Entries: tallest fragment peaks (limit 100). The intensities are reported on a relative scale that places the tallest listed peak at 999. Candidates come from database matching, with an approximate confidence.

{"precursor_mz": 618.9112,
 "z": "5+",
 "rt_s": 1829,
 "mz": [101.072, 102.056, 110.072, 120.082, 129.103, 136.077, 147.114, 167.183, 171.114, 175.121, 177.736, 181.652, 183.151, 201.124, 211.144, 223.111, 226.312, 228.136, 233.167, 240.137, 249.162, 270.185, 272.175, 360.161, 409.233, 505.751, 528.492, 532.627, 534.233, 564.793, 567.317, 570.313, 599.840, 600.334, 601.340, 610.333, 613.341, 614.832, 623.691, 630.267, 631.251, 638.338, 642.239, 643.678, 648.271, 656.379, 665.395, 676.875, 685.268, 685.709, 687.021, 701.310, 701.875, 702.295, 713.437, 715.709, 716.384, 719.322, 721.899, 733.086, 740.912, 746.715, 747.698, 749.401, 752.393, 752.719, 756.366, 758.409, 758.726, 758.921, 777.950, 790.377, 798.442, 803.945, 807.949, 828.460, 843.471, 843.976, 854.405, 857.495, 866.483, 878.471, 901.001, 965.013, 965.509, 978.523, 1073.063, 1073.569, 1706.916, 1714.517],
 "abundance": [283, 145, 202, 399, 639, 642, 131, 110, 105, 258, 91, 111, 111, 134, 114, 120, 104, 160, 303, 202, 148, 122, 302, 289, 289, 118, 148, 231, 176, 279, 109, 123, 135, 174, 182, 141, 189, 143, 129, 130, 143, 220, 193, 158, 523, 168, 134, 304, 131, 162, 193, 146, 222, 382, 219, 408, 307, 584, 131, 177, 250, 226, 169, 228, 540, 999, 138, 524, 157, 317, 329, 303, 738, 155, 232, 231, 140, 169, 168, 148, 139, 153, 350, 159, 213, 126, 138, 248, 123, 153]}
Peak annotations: y(1) +R (175.121); y(2) +P (272.175); y(3) +H (409.233); y(5) +QK (665.395); y(6) +Y (828.460); y(11)(2+) (701.875); y(12)(2+) +I (758.409); y(13)(2+) +V (807.949); y(14)(2+) +A (843.471); y(16)(2+) +EN (965.013); y(16)(3+) (643.678); y(18)(2+) +SE (1073.063); y(18)(3+) (715.709); b(4) (534.233); b(5) +N (648.271); b(6) +A (719.322); y(12)-18(2+) (749.401); b(5)-18 (630.267); b(5)-17 (631.251); b(6)-18 (701.310); b(6)-17 (702.295); a(1) (101.072); imm. E (102.056); imm. H (110.072); imm. Y (136.077); y(14)(2+) 13C (843.976); y(16)(2+) 13C (965.509); y(18)(2+) 13C (1073.569)
Leading candidate: QNYQNAVQSEENAVIKDMSIYQKHPR (99%)
Modified residues: none; Elemental formula: C132H208N40O44S; Monoisotopic mass: 3089.4989 Da; Precursor mass error: +6.7 ppm; Share of listed intensity explained: 36%; Backbone bonds with an ion: 14 of 25; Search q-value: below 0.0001; Taxon: Acididesulfobacillus acetoxydans; Order taken from the database: Q1-Q4, V7-Q8, S9-E10, E11-N12, K16-I20, Q22-K23

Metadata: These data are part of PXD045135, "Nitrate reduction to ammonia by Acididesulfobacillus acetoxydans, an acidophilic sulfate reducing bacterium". The sample is from Acididesulfobacillus acetoxydans. The sample: strain: DSM 29876; material: cells; medium: anoxic basal medium with glycerol and yeast extract; time: mid-exponential phase; treatment: nitrate as electron acceptor (20 mM nitrate). Proteolysis: trypsin. Instrument used: Orbitrap Exploris 480. Fragmentation used: HCD.